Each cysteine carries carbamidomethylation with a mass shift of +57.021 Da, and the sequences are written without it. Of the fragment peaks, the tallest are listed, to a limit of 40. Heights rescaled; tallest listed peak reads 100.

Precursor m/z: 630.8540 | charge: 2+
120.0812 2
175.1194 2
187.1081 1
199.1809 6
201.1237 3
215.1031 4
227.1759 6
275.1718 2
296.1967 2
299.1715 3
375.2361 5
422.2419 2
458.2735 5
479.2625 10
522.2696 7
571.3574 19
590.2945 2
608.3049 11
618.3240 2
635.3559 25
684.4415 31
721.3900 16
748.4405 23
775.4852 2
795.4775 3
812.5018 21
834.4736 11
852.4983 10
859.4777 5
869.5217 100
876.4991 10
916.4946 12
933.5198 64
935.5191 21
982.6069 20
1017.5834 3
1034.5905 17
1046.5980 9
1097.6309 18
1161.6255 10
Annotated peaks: y(1) +R = 175.1194 | y(3) +SI = 375.2361 | y(4) +M[Oxidation] = 522.2696 | y(5) +L = 635.3559 | y(6) +I = 748.4405 | y(7) +Q = 876.4991 | y(8) +G = 933.5198 | y(9) +I = 1046.5980 | y(10) +D = 1161.6255 | b(2) +VD = 215.1031 | y(4)-CH4SO = 458.2735 | y(5)-CH4SO = 571.3574 | y(5)-NH3 = 618.3240 | y(6)-CH4SO = 684.4415 | y(7)-CH4SO = 812.5018 | y(7)-NH3 = 859.4777 | y(8)-CH4SO = 869.5217 | y(8)-NH3 = 916.4946 | y(9)-CH4SO = 982.6069 | y(10)-CH4SO = 1097.6309 | a(2) = 187.1081 | int. IGQ = 299.1715
Likeliest peptide: VDIGQILM[Oxidation]SIR - firm
Modified residues: oxidation on M8
Formula: C54H97N15O17S
Calculated monoisotopic mass: 1259.6908 Da
Error: +2.1 ppm
Cleavages seen: 9 of 10
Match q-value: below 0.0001
Protein's organism: Toxoplasma gondii
Observed mass: 1259.693 Da
Residues the ladder does not order: S9-I10

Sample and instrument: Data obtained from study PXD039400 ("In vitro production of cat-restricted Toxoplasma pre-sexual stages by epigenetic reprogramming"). The study covers Homo sapiens and Toxoplasma gondii RH. The study tests whether the transcription factors AP2XII-1 and AP2XI-2 repress merozoite genes in Toxoplasma tachyzoites. Human fibroblasts were infected with an RH strain in which both factors carry auxin-inducible degrons. The cells were treated with indole-3-acetic acid for 24, 32 or 48 h or mock-treated, and whole-proteome changes were measured in three biological replicates per condition. Sample details: strain: RH AP2XII-1 mAID / AP2XI-2 mAID; material: infected human foreskin fibroblast cells; genotype: AP2XII-1 and AP2XI-2 conditional double knockdown (auxin-inducible degron); treatment: indole-3-acetic acid (AP2 depletion); time: 48 h; medium: DMEM with 10% fetal bovine serum. Protein digestion was performed with trypsin. MS/MS acquired on Q Exactive HF.